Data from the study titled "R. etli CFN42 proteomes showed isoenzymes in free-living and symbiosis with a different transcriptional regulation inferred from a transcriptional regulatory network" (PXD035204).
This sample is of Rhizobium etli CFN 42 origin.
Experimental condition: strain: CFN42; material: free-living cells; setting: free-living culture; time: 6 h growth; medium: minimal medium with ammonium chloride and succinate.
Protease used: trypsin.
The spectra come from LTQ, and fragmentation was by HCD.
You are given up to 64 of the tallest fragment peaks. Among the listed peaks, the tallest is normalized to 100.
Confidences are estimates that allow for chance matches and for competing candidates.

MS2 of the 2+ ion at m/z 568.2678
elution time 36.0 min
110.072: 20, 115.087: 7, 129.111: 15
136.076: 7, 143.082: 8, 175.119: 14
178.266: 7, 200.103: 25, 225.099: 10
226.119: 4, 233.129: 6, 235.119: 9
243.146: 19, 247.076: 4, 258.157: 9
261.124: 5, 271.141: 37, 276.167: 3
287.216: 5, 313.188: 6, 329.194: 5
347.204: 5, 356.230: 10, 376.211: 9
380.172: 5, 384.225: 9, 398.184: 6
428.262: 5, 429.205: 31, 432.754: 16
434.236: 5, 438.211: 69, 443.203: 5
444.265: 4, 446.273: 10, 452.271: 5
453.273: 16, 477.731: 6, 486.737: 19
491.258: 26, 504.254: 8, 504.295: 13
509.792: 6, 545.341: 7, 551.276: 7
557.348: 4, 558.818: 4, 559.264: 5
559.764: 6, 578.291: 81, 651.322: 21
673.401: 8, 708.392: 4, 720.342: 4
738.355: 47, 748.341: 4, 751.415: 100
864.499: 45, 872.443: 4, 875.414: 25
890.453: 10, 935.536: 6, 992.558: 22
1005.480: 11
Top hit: YPHSFSGGQR
Conf.: secure, 99%
Other contenders: n/a
Calculated mass: 1134.5207 Da | Precursor mass error: +0.3 ppm | Share of listed intensity explained: 32% | Cleavages seen: 6 of 9 | From protein: Probable oligopeptide ABC transporter, ATP-binding protein (RHE_PE00042, Q2K035) | Location: 460-469 | Protein's organism: Rhizobium etli | Neutral mass: 1134.521 Da
Ions assigned:
- H immonium, 110.072
- Y immonium, 136.076
- y1, 175.119
- a2, 233.129
- b2, 261.124
- b3-H2O, 380.172
- b3, 398.184
- y8-H2O++, 429.205
- y8++, 438.211
- y9-H2O++, 477.731
- y9++, 486.737
- y5, 504.254
- parent-H2O++, 559.264
- parent-H2O++ M+1, 559.764
- y6, 651.322
- y7-H2O, 720.342
- y7, 738.355
- y8, 875.414
Probably mixed in: MDGC[Carbamidomethyl]QVVATR [z=2] - b2 247.076, y2 276.167, y3 347.204, y4 446.273, y5 545.341, y6 673.401, y8 890.453, y9 1005.480